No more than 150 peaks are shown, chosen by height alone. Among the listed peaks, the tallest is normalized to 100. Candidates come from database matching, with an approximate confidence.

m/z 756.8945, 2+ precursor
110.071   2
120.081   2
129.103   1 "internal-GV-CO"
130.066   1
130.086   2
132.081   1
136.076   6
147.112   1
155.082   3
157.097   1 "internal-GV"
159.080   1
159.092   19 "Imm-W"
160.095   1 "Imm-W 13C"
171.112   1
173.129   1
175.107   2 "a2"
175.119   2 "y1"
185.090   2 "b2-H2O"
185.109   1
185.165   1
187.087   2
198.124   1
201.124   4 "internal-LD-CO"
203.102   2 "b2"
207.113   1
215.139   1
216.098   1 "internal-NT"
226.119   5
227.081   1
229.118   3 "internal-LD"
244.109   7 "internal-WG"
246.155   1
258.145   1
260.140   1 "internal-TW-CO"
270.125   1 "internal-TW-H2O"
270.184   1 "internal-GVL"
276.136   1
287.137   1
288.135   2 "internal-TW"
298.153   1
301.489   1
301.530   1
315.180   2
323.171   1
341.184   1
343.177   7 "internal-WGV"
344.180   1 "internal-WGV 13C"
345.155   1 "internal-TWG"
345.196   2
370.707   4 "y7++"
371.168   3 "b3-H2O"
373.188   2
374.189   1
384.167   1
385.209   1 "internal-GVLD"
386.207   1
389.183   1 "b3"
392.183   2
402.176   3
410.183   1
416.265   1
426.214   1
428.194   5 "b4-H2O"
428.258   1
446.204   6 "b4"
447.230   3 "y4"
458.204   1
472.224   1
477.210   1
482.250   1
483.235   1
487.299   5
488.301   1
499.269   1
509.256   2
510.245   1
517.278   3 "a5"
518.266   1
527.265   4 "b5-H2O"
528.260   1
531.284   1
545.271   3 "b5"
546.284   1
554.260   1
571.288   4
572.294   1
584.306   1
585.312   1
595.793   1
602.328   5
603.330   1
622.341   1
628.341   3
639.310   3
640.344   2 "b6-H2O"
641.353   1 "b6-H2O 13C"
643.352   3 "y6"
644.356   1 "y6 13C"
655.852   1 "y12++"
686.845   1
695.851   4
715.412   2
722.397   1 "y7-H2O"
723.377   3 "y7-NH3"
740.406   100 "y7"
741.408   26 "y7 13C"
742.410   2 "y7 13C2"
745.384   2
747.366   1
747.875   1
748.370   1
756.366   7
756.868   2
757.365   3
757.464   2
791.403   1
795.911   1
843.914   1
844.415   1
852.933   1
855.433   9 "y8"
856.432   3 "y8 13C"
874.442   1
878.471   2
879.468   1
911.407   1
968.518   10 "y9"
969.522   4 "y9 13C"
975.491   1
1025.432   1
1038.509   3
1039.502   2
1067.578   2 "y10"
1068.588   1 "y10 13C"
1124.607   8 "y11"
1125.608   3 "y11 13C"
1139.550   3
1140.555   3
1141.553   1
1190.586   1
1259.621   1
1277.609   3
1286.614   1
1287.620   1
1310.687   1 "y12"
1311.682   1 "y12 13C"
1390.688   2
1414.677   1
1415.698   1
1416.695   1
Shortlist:
  TTWGVLDPPVGNTR: 0.99
Monoisotopic mass: 1511.7732 Da; Precursor neutral mass: 1511.774 Da; Order not shown by the fragments: P9-V10, G11-T13

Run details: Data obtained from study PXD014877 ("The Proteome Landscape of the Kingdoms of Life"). Conditions of this sample: organism: Gallus gallus; fraction: high-pH fraction 7. Enzyme: trypsin. Mass spectrometer Q Exactive, fragmentation HCD.